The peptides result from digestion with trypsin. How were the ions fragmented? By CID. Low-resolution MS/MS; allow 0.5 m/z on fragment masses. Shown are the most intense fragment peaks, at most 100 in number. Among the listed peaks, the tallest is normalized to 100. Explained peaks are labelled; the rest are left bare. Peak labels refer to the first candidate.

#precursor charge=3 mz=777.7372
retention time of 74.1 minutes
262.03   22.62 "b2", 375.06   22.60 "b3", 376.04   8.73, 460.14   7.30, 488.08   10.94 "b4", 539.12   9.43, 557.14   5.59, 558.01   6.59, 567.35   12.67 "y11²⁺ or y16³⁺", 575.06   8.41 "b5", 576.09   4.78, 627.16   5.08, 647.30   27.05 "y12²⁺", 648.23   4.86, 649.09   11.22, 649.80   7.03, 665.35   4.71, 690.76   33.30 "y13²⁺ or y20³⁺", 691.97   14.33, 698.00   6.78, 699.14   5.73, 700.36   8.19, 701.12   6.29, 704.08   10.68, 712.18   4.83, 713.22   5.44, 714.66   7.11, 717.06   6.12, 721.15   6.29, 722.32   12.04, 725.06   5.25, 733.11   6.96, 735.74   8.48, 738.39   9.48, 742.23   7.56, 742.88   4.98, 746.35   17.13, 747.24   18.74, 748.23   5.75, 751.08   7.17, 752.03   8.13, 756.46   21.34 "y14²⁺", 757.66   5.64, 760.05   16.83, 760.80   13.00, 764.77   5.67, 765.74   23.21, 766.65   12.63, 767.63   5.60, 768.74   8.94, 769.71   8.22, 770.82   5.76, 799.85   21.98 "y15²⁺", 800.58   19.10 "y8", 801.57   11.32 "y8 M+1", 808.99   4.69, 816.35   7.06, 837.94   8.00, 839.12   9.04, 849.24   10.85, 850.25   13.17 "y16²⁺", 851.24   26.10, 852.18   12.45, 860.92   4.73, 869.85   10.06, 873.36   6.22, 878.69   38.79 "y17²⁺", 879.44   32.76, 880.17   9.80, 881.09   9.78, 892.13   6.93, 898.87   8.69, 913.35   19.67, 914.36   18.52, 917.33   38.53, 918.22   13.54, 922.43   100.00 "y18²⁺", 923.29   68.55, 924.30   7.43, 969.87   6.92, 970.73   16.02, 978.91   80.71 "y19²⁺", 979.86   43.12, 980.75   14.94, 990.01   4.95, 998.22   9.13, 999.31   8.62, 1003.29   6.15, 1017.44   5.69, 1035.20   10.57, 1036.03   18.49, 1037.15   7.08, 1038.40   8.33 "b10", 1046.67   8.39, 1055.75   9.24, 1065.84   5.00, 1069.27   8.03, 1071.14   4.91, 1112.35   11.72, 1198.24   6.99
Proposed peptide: FNIISGTSMSC(+57.02)PHVSGLAALLR [0.99]
PTMs: carbamidomethylation on C11
Chemical formula: C101H167N29O30S2
Precursor mass error: +1.0 ppm
Share of listed intensity explained: 33%
Cleavages seen: 9 of 21
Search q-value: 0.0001